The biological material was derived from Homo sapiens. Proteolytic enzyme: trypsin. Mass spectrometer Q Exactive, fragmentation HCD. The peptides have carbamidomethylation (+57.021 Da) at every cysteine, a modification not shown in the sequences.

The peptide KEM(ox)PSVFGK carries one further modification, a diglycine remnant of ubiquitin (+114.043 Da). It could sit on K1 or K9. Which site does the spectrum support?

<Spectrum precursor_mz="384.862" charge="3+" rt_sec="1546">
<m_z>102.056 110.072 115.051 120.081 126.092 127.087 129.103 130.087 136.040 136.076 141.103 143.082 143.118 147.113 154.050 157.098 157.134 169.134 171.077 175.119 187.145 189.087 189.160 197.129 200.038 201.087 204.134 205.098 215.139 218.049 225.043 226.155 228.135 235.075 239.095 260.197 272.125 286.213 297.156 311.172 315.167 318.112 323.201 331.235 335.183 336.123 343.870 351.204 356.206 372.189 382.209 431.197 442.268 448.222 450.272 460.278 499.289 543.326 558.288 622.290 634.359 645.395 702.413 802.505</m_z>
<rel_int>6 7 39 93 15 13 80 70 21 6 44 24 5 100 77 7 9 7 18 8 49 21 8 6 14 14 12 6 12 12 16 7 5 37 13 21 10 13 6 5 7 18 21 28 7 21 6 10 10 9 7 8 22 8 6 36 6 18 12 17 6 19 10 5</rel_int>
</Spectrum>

Site assignment: K1 (K(gg)EM(ox)PSVFGK). A fit to y1 at 147.113, y2 at 204.134 and y3 at 351.204 is obtained with K1 and not with K9.

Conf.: near certain
Matched peaks: y1 147.113 | immonium F 120.081 | y1-18 129.103 | y1-17 130.087 | y2 204.134 | y3 351.204 | b2 372.189 | int M(ox)PSV 431.197 | immonium E 102.056 | y4 450.272 | y6 634.359